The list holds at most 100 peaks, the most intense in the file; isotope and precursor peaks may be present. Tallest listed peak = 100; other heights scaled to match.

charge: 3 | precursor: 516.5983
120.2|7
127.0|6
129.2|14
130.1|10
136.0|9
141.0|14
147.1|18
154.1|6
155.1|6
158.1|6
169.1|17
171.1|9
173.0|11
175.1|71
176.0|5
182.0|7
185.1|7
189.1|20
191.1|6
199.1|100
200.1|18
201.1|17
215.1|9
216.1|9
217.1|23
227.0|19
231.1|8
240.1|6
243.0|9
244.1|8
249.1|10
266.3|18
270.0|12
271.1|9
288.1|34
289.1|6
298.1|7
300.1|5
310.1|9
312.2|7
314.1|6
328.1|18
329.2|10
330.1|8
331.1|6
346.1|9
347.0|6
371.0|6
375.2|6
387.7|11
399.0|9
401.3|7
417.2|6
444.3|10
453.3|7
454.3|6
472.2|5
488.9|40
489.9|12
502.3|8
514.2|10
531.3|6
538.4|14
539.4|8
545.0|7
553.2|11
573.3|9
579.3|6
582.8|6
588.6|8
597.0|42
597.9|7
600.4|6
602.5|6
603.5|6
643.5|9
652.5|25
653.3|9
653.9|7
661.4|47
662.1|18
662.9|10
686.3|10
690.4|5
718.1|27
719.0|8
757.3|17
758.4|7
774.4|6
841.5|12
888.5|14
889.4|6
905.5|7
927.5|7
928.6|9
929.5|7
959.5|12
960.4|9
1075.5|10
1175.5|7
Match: LLESEAMNESLRR - confident, 99%
Chemical formula: C63H110N20O23S; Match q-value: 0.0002; Taxon: Rattus norvegicus; Neutral mass: 1546.773 Da; Order not fixed by the main ion series: S4-E5, M7-N8, L11-R12
Matched peaks: 199.1 [a2+], 175.1 [y1+], 661.4 [y11++], 597.0 [y10++], 488.9 [y8++], 718.1 [y12++], 227.0 [b2+], 266.3 [y4++], 888.5 [b8+], 553.2 [y9++ or b10++], 387.7 [y6++ or b7++], 514.2 [y4-NH3+], 444.3 [y3+], 453.3 [y7++], 905.5 [y7+], 158.1 [y1-NH3+], 531.3 [y4+], 889.4 [b8+ iso1]

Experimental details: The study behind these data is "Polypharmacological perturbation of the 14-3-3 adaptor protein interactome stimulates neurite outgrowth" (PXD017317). This sample is of Rattus norvegicus origin. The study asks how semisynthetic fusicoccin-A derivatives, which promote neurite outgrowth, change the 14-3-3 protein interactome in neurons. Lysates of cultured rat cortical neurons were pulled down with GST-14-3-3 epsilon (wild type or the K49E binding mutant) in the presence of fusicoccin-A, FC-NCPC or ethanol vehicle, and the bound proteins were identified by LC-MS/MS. Conditions of this sample: material: cortical neuron lysate; time: 7 days in vitro; extract: GST-14-3-3 epsilon pull-down. Protease used: trypsin. The mass spectrometer used for acquisition was Orbitrap Fusion. Fragment tolerance: 0.5 m/z.